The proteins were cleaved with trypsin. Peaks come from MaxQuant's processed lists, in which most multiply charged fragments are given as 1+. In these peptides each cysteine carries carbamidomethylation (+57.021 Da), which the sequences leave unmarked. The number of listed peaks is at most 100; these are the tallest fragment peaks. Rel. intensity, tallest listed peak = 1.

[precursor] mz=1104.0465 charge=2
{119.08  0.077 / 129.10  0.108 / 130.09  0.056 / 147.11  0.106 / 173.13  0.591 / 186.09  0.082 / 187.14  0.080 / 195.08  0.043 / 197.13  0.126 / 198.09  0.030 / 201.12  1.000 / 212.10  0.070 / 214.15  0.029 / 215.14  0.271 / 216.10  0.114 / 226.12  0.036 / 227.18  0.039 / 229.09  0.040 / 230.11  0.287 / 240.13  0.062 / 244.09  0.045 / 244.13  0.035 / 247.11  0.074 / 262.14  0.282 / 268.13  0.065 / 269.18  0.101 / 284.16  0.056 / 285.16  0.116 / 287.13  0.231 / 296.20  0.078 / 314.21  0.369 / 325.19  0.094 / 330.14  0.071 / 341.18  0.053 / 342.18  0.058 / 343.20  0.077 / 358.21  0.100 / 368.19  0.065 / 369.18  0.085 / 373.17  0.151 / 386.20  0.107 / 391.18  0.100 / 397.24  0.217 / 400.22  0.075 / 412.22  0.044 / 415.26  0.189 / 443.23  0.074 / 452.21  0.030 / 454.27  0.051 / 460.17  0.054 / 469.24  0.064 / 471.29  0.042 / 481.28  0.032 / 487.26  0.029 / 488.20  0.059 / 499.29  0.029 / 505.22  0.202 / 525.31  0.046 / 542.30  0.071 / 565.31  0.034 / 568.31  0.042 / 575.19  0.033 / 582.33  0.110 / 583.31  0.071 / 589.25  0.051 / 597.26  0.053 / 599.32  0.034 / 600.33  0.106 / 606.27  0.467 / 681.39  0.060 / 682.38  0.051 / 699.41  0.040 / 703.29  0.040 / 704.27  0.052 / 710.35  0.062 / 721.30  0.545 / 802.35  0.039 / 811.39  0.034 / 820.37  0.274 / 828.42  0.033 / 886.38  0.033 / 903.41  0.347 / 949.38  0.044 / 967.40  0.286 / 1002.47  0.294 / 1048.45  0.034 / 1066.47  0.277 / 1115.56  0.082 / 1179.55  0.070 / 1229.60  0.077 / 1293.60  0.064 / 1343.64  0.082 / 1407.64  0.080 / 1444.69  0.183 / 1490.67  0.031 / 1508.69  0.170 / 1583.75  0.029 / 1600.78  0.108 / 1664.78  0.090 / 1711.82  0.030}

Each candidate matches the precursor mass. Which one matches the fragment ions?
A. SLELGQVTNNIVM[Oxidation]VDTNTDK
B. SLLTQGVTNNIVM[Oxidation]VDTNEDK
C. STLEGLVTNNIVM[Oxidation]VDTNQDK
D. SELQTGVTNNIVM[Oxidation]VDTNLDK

B

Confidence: 0.99
Assignments: {"y1+": 147.11, "y2+": 262.14, "y3+": 391.18, "y4+": 505.22, "y5+": 606.27, "y6+": 721.30, "y7+": 820.37, "y8+": 967.40, "y9+": 1066.47, "y10+": 1179.55, "y11+": 1293.60, "y12+": 1407.64, "y13+": 1508.69, "y15+": 1664.78, "b2+": 201.12, "b3+": 314.21, "b4+": 415.26, "b6+": 600.33, "b7+": 699.41, "y1-H2O+": 129.10, "y1-NH3+": 130.09, "y2-H2O+": 244.13, "y3-H2O+": 373.17, "y4-NH3+": 488.20, "y5-NH3+": 589.25, "y6-H2O+": 703.29, "y6-NH3+": 704.27, "y7-H2O+": 802.35, "y8-CH4SO+": 903.41, "y9-CH4SO+": 1002.47, "y10-CH4SO+": 1115.56, "y11-CH4SO+": 1229.60, "y12-CH4SO+": 1343.64, "y13-CH4SO+": 1444.69, "y13-H2O+": 1490.67, "y15-CH4SO+": 1600.78, "b3-H2O+": 296.20, "b4-H2O+": 397.24, "b6-H2O+": 582.33, "b6-NH3+": 583.31, "b7-H2O+": 681.39, "b7-NH3+": 682.38, "a2+": 173.13, "int. QG": 186.09, "int. LT-CO": 187.14, "int. LT-H2O": 197.13, "int. TN-H2O": 198.09, "int. TQ-H2O": 212.10, "int. LT": 215.14, "int. TN": 216.10, "int. LL": 227.18, "int. NN": 229.09, "int. TQ": 230.11, "int. NE": 244.09, "int. VM[Oxidation]": 247.11, "int. QGV": 285.16, "int. TQG": 287.13, "int. LTQ-H2O": 325.19, "int. TNN": 330.14, "int. NNI": 342.18, "int. LTQ": 343.20, "int. TQGV": 386.20, "int. LTQG": 400.22, "int. TNNI": 443.23, "int. DTNE": 460.17}